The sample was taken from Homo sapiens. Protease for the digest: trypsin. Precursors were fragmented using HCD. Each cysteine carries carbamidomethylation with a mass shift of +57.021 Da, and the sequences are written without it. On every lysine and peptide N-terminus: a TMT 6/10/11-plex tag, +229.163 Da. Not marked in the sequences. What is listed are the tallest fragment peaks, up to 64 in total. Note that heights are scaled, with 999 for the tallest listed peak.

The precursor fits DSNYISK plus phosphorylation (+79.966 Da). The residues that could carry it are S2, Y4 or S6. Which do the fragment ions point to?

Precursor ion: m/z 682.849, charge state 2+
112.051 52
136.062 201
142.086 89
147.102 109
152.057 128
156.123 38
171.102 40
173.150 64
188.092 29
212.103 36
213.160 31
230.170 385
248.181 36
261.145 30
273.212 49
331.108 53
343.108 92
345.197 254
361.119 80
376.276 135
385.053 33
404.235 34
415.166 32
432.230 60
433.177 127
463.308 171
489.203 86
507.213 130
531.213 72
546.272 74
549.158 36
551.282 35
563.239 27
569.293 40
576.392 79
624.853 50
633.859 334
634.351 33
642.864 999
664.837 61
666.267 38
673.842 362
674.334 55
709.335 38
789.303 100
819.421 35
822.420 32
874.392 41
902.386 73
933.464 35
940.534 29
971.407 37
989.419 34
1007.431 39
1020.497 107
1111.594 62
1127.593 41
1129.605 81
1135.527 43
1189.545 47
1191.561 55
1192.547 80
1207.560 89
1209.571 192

With the modification at Y4, the peptide reads DSNY(ph)ISK. Evidence: b2 at 432.230, b3 at 546.272 and y4 at 819.421. Fits Y4. Does not fit S2. y2 at 463.308, y3 at 576.392 and b4 at 789.303 will fit Y4 but will not fit S6.

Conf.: 0.99
Annotation:
tag ion 230.170
precursor-H2O^2 673.842
precursor-H3PO4^2 633.859
b1 345.197
y2 463.308
y1 376.276
y6 1020.497
b4 789.303
y3 576.392
b3 546.272
b5 902.386
b2 432.230
precursor-NH3^2 674.334
a5 874.392
b6-H2O 971.407
y4 819.421
y5 933.464
a2 404.235
b6 989.419